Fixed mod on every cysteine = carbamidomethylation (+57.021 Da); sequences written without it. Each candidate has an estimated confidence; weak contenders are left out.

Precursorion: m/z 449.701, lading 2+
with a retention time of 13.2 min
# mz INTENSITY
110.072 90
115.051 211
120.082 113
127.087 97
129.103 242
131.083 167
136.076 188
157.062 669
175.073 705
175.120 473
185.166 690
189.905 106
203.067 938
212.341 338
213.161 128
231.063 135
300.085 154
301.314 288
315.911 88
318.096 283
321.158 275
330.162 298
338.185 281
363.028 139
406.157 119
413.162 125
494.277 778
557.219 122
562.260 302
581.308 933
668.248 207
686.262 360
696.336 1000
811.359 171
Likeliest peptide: SN[Deamidated]DSGVYR, confident
Chemical formula: C36H55N11O16; Bond coverage: 6 of 7; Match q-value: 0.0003; Protein: Aggrecan core protein (ACAN, P16112); Taxon: Homo sapiens
Annotation:
imm. Y	136.076
a2	175.073
y1	175.120
b2	203.067
internal N[Deamidated]D	231.063
b3-H2O	300.085
b3	318.096
y2-NH3	321.158
y2	338.185
y4	494.277
y5	581.308
y6	696.336
y7	811.359

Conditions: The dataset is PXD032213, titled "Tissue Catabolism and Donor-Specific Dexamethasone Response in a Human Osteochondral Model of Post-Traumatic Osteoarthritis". Source species: Homo sapiens. The sample: material: explant culture medium; clinical group: normal (Collins grade 0-1); treatment: mechanical injury + TNF-alpha/IL-6/sIL-6R; dose: 60% strain impact; 25 ng/mL TNF-alpha + 50 ng/mL IL-6 + 250 ng/mL sIL-6R; time: pooled medium days 3-21; medium: low-glucose phenol red-free DMEM. The digest was prepared with trypsin. Instrument: Q Exactive HF-X; fragmentation: HCD.